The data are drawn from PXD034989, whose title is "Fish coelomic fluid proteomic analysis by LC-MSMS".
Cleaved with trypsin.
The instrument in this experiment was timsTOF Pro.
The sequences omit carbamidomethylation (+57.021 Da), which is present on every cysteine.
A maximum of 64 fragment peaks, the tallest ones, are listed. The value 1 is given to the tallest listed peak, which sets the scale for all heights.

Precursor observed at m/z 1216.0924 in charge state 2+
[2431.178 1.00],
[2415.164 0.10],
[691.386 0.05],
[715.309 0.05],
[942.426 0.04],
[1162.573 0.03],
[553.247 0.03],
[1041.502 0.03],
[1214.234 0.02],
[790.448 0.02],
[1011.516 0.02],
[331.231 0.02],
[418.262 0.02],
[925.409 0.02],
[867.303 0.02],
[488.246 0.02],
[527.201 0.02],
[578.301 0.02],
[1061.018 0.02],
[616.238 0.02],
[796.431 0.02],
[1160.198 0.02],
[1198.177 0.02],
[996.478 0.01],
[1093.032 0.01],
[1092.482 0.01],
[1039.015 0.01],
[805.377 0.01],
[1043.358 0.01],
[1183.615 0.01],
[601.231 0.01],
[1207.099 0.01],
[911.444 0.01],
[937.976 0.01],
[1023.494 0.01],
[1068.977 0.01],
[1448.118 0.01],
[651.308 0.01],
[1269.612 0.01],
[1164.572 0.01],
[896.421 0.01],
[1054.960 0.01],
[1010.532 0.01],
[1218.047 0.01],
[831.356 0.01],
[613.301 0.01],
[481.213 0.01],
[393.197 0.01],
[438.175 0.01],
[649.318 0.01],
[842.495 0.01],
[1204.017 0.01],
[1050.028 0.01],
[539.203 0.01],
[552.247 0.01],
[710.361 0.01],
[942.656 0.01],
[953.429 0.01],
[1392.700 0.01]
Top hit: VFSM[Oxidation]AYNIVDIEENVLCSALK [near certain]
Modified residues: oxidation on M4; Formula: C107H171N25O35S2; Calculated mass: 2430.1811 Da; Cleavages seen: 12 of 20; Measured neutral mass: 2430.170 Da
Peaks accounted for:
* 331.231 = y3
* 418.262 = y4
* 578.301 = y5
* 691.386 = y6
* 790.448 = y7
* 1162.573 = y10
* 1093.032 = y19++
* 481.213 = b4
* 552.247 = b5
* 715.309 = b6
* 942.426 = b8
* 1041.502 = b9
* 1269.612 = b11
* 488.246 = b5-CH4SO
* 651.308 = b6-CH4SO
* 925.409 = b8-NH3
* 1023.494 = b9-H2O
* 1207.099 = parent-H2O++
* 2431.178 = parent